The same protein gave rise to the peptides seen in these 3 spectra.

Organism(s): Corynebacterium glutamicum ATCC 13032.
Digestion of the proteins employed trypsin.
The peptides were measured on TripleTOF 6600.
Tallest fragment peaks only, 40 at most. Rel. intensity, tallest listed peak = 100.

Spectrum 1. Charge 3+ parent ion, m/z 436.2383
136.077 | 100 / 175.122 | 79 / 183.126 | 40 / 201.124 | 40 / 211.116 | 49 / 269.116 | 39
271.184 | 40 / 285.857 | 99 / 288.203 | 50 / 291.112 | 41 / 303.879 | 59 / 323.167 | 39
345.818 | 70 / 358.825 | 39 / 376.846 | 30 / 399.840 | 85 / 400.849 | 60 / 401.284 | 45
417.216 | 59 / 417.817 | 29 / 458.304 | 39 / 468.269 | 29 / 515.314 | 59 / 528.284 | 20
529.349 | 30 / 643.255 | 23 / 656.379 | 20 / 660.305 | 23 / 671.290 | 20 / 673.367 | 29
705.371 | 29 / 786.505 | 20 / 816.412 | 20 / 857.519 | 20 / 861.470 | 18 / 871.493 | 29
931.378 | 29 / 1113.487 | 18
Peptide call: ITYIDGDAGILR (99%)
Matched peaks:
| m/z | ion |
|---|---|
| 136.077 | immonium Y |
| 175.122 | y1 |
| 288.203 | y2 |
| 401.284 | y3 |
| 458.304 | y4 |
| 529.349 | y5 |
| 816.412 | y8 |

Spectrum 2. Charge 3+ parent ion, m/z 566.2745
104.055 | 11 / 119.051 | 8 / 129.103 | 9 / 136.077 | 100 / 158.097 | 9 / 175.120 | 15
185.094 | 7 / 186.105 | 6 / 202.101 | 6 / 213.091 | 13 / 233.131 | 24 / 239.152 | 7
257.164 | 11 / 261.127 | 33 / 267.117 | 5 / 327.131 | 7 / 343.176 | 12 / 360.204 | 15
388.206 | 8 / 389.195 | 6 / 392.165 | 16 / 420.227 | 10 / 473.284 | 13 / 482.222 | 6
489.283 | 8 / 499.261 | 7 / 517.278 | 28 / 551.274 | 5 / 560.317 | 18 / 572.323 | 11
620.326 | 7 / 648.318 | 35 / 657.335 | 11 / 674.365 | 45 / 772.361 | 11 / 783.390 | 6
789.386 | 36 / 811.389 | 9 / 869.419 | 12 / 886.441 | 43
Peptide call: KGAPYMYPDNSLNAR (99%)
Matched peaks:
| m/z | ion |
|---|---|
| 104.055 | immonium M |
| 136.077 | immonium Y |
| 175.120 | y1 |
| 239.152 | b3-18 |
| 257.164 | b3 |
| 327.131 | int(PDN) |
| 343.176 | y3-17 |
| 360.204 | y3 |
| 392.165 | int(PYM) |
| 473.284 | y4 |
| 489.283 | a5 |
| 499.261 | b5-18 |
| 517.278 | b5 |
| 560.317 | y5 |
| 620.326 | a6 |
| 648.318 | b6 |
| 657.335 | y6-17 |
| 674.365 | y6 |
| 772.361 | y7-17 |
| 783.390 | a7 |
| 789.386 | y7 |
| 811.389 | b7 |
| 869.419 | y8-17 |
| 886.441 | y8 |

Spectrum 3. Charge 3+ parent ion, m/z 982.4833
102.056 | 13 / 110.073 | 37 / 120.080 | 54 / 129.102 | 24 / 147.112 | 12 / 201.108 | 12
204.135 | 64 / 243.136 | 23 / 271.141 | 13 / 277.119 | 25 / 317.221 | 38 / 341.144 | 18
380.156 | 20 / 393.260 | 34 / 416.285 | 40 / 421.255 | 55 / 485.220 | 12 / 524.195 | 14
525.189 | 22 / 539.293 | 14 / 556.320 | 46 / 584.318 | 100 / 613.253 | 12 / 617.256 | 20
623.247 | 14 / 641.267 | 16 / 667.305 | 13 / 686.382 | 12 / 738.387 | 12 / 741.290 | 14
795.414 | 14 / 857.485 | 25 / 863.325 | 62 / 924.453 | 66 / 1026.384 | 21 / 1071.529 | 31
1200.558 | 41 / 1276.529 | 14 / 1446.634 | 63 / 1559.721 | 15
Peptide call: AVLHYPGGEFEMDIIEASEGNNGVVLGK (99%)
Matched peaks:
| m/z | ion |
|---|---|
| 102.056 | immonium E |
| 110.073 | immonium H |
| 120.080 | immonium F |
| 129.102 | y1-18 |
| 147.112 | y1 |
| 204.135 | y2 |
| 271.141 | int(NGV) |
| 277.119 | int(EF) |
| 317.221 | y3 |
| 341.144 | int(PGGE) |
| 393.260 | a4 |
| 416.285 | y4 |
| 421.255 | b4 |
| 556.320 | a5 |
| 584.318 | b5 |
| 617.256 | int(PGGEFE) |
| 738.387 | b7 |
| 795.414 | b8 |
| 857.485 | y9 |
| 924.453 | b9 |
| 1071.529 | b10 |
| 1200.558 | b11 |
| 1446.634 | b13 |
| 1559.721 | b14 |

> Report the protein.
Citrate synthase (gltA, P42457).

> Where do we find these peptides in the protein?
AVLHYPGGEFEMDIIEASEGNNGVVLGK (14-41), ITYIDGDAGILR (65-76), KGAPYMYPDNSLNAR (189-203).

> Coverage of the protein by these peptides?
Together they cover 55 out of 437 residues (13%).